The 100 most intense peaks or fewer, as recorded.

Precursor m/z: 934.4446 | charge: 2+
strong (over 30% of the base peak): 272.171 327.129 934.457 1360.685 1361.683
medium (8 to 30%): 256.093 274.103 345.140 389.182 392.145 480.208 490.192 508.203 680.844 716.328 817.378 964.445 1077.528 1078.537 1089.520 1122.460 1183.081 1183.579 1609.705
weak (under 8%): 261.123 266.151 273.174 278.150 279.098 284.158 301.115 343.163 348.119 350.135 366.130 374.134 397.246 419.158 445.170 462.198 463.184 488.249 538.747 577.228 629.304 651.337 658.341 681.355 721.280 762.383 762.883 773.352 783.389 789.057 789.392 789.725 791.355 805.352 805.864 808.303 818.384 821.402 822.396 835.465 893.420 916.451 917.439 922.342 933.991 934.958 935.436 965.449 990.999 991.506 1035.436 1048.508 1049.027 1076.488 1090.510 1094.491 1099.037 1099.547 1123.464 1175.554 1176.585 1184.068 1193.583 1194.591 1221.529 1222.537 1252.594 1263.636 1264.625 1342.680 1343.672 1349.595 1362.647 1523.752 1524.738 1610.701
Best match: DGTAYPSVLFTSGANDPR
Probability: 99%
Molecular formula: C81H122N22O29
Theoretical neutral mass: 1866.8748 Da
Precursor mass error: -0.1 ppm
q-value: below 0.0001
Measured neutral mass: 1866.875 Da
Order not shown by the fragments: D1-T3, S7-V8, G13-D16, P17-R18
Peaks accounted for: b3-H2O (256.09), int YP (261.12), int PSV-H2O (266.15), y2 (272.17), y2 M+1 (273.17), b3 (274.10), int PSV (284.16), int AND (301.12), b4-H2O (327.13), b4 (345.14), int PSVL (397.25), a5 (480.21), b5-H2O (490.19), b5 (508.20), y6 (629.30), y13++ (680.84), y7 (716.33), y14++ (762.38), y14++ M+1 (762.88), b8-H2O (773.35), b8 (791.36), y8 (817.38), y8 M+1 (818.38), y9 (964.45), y9 M+1 (965.45), y10 (1077.53), y10 M+1 (1078.54), y12 (1263.64), y13-H2O (1342.68), y13-NH3 (1343.67), y13 (1360.69), y13 M+1 (1361.68), y14 (1523.75)

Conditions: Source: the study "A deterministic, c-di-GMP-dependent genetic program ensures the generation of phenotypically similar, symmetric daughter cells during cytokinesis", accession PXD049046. The analysed material came from Myxococcus xanthus. Sample details: material: cells; treatment: biotin 100 µM and cephalexin 35 µg/ml; time: 4 h; medium: 1% CTT liquid medium; extract: streptavidin enrichment of biotinylated proteins, on-bead tryptic digest. Digested with trypsin. Fragmentation was carried out by HCD, with Orbitrap Exploris 480 as the instrument.